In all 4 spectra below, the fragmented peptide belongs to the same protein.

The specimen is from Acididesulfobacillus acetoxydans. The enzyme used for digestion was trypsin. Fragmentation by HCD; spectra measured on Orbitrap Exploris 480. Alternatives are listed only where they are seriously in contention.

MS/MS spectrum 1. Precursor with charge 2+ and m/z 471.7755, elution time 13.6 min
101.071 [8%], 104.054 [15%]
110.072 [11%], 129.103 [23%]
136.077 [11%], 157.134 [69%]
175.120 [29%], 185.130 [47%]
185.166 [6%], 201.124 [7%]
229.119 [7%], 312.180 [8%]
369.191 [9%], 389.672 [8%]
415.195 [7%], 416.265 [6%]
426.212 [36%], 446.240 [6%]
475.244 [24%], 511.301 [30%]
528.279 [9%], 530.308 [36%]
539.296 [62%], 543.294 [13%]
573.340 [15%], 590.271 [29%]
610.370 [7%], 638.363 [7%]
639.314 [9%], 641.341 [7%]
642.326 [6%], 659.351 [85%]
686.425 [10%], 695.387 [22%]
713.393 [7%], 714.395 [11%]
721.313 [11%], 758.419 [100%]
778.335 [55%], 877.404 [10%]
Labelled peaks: {"y6": 758.419, "y5": 659.351, "a2": 157.134, "b2": 185.130, "y4": 530.308, "y1": 175.120, "imm. Q": 101.071, "y5-18": 641.341, "VE internal": 229.119, "VE-28 internal": 201.124, "y3": 416.265, "y5-17": 642.326}
Shortlist:
1. ALVENLQR, probability 99%
Likely interfering peptide: RPDGIVGMDYHR [z=3] - y2 312.180, b3 369.191, b4 426.212, y3 475.244, b5 539.296, y4 590.271, b6 638.363, b7 695.387, y5 721.313, y6 778.335, y7 877.404

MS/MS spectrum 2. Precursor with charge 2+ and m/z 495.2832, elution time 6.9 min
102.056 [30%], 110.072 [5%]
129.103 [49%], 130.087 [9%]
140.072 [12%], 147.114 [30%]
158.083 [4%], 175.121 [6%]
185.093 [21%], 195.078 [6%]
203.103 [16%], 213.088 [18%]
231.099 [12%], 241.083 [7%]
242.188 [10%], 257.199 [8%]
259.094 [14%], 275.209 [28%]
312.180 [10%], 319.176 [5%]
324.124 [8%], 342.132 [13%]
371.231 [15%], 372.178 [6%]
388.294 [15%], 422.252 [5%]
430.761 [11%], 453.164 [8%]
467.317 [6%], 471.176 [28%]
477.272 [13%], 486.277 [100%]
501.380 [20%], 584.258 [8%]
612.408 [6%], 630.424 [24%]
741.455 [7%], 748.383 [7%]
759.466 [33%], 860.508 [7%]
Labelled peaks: {"prec-18^2+": 486.277, "y1-18": 129.103, "y6": 759.466, "y1": 147.114, "a1": 102.056, "y2": 275.209, "b4-18": 471.176, "y5": 630.424, "y4": 501.380, "b2-18": 213.088, "a2": 203.103, "y3": 388.294, "y6-18^2+": 371.231, "EE internal": 259.094, "b3-18": 342.132, "b2": 231.099, "y7^2+": 430.761, "IK internal": 242.188, "y1-17": 130.087, "b5-18": 584.258, "y2-18": 257.199, "y7": 860.508, "EE-18 internal": 241.083, "y6-18": 741.455, "EEL internal": 372.178, "y5-18": 612.408, "y7-17^2+": 422.252}
Shortlist:
1. ETEELIKK, probability 99%

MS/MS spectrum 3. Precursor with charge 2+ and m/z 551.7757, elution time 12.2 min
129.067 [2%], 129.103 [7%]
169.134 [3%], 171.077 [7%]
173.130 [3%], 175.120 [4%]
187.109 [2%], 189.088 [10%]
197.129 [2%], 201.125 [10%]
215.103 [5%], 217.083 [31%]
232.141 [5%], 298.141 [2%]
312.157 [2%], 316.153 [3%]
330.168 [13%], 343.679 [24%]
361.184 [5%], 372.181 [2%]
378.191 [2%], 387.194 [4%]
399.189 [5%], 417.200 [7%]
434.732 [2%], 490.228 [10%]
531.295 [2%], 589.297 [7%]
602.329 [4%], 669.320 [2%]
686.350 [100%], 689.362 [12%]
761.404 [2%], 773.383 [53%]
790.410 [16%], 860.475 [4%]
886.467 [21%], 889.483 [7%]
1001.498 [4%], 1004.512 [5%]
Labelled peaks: {"y6": 686.350, "y7": 773.383, "b2": 217.083, "y6^2+": 343.679, "y8": 886.467, "b3": 330.168, "LS internal": 201.125, "a2": 189.088, "y4": 490.228, "y5": 589.297, "b4": 417.200, "b4-18": 399.189, "y3": 361.184, "y2": 232.141, "y1": 175.120, "y7^2+": 387.194, "y9": 1001.498, "PV-28 internal": 169.134, "LS-28 internal": 173.130, "DLS internal": 316.153, "y6-17": 669.320, "b3-18": 312.157, "PV internal": 197.129, "y8-18^2+": 434.732, "DLS-18 internal": 298.141, "y7-18^2+": 378.191}
Shortlist:
1. TDLSPVEEGR, probability 99%
Likely interfering peptide: VDVTSAEQVR [z=2] - b2 215.103, y4 531.295, y5 602.329, y6 689.362, y7 790.410, y8 889.483, y9 1004.512

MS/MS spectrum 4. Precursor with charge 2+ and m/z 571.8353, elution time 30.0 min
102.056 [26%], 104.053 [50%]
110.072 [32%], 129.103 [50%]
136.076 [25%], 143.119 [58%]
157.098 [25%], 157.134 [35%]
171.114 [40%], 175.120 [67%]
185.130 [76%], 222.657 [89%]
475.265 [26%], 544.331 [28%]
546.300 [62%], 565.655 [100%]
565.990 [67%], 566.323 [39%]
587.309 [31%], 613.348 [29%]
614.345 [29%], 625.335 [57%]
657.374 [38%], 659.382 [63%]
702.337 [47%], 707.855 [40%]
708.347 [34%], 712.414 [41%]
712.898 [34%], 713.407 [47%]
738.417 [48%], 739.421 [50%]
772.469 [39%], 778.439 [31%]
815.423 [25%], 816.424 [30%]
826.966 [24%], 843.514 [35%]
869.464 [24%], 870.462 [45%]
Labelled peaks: {"y1": 175.120, "y6": 659.382, "y5": 546.300, "a2": 143.119, "b2": 171.114, "y7": 772.469, "y8": 843.514, "imm. E": 102.056, "y4": 475.265, "b9": 869.464}
Shortlist:
1. GLEALLASNVR, probability 99%

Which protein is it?
ParB-like nuclease domain protein (DEACI_0442, A0A8S0VVM7).

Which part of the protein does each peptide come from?
GLEALLASNVR (9-19), ALVENLQR (111-118), TDLSPVEEGR (119-128), ETEELIKK (210-217).

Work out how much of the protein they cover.
A total of 37 of 283 residues (13%).